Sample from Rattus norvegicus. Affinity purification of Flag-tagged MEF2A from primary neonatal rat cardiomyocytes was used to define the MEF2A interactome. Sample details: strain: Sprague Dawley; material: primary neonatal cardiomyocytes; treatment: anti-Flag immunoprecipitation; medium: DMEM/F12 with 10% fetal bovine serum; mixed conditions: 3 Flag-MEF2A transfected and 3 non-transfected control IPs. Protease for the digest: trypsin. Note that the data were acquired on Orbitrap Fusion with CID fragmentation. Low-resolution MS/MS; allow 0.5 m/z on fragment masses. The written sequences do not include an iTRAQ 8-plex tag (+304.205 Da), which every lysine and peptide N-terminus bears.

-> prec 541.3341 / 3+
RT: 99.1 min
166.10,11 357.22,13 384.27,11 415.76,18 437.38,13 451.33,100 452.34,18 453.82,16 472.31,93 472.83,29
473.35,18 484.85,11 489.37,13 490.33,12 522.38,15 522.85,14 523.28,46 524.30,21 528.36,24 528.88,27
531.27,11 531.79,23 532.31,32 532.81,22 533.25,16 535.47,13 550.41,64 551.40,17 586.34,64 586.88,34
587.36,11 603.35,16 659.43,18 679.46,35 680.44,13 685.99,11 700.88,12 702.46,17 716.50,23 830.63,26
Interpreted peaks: y1 +K 451.33, y2 +V 550.41, y3 +E 679.46, y5^2 +NL 453.82, b3 +GQI 603.35, b4 +L 716.50, b5 +N 830.63, b5^2 415.76, b8^2 +LEV 586.34, y2-H2O 532.31, b6^2 or b2-H2O 472.31, precursor-H2O^3 535.47, y1 13C 452.34, y2 13C 551.40, y3 13C 680.44
Sequence: GQILNLEVK - 99%
Modifications: only the fixed ones | Theoretical neutral mass: 1621.0024 Da | Error: -13.5 ppm | Share of listed intensity explained: 55% | Bonds covered: 6 of 8 | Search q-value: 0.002